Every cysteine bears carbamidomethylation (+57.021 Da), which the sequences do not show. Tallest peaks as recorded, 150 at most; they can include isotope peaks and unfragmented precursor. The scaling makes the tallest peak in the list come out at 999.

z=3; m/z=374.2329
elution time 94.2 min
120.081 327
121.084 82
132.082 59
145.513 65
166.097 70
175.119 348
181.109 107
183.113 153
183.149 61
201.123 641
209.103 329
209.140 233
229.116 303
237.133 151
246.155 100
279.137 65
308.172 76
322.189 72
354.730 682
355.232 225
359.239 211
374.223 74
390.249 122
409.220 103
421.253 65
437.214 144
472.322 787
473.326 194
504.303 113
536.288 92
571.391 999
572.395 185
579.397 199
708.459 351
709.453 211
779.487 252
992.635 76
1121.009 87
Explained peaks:
y1: 175.12
int. AH-CO: 181.11
a2: 201.12
int. AH: 209.10
int. HV-CO: 209.14
b2: 229.12
int. HV: 237.13
y2: 246.16
int. AHV: 308.17
int. LAH: 322.19
y6 2+: 354.73
y6 2+ isotope: 355.23
y3: 359.24
y7 2+: 390.25
int. LAHV: 421.25
int. DLAH: 437.21
y4: 472.32
y4 isotope: 473.33
y9 2+: 504.30
y5: 571.39
y5 isotope: 572.40
y6: 708.46
y7: 779.49
Assignment: LDLAHVLIAR
Confidence: confident
Other possibilities: none
Formula: C51H89N15O13; Theoretical neutral mass: 1119.6764 Da; Share of listed intensity explained: 80%; Backbone bonds with an ion: 9 of 9; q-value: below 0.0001; Protein match: Thioredoxin (Rmet_2636, Q1LK13); Residues: 217-226; Organism: Cupriavidus metallidurans; Measured neutral mass: 1119.677 Da; Residues the ladder does not order: none

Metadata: The sample was sourced from Cupriavidus metallidurans CH34. The sample: medium: Tris-buffered mineral salt medium with sodium gluconate. The protein sample was treated with trypsin for digestion. Fragmentation was carried out by HCD, with Orbitrap Exploris 480 as the instrument.